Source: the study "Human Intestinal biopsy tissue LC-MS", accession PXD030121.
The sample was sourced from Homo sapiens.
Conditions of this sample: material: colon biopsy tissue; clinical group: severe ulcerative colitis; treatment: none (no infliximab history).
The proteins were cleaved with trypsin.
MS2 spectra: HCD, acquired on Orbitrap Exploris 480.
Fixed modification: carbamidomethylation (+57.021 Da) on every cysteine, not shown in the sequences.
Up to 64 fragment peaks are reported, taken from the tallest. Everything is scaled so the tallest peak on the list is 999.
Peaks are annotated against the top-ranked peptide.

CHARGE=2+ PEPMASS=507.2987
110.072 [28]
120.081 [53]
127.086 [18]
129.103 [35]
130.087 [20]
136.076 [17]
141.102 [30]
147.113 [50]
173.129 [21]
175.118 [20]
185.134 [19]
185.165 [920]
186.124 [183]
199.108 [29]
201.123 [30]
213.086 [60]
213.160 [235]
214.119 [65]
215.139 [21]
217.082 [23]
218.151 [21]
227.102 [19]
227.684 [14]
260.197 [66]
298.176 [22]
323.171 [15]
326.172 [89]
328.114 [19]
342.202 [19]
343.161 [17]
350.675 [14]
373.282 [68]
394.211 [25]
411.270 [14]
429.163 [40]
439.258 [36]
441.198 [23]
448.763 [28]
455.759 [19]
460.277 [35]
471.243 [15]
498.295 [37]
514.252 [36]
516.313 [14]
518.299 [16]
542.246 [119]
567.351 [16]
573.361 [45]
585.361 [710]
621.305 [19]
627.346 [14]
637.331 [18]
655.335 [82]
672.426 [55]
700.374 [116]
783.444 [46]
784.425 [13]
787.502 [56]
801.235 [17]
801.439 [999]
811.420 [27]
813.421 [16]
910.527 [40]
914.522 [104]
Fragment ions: 147.113 = y1, 260.197 = y2, 373.282 = y3, 585.361 = y5, 801.439 = y7, 914.522 = y8, 213.160 = b2, 129.103 = y1-H2O, 130.087 = y1-NH3, 567.351 = y5-H2O, 448.763 = y8-H2O++, 185.165 = a2, 498.295 = parent-H2O++, 213.086 = DP internal, 215.139 = IT internal, 217.082 = TD internal, 326.172 = PDI internal, 328.114 = DPD internal, 342.202 = DIL internal, 429.163 = TDPD internal, 439.258 = PDIL internal, 441.198 = DPDI internal
Ranking: {"VITDPDILK": "99%"}
Modified residues: none | Precursor mass error: +2.4 ppm | Matched intensity: 71% | Organism: Homo sapiens | Neutral mass: 1012.583 Da
Probable second peptide in the scan: NVEVIELAK, 2+, precursor 507.79. Ions: 214.119 = b2, 218.151 = y2, 343.161 = b3, 460.277 = y4, 573.361 = y5, 672.426 = y6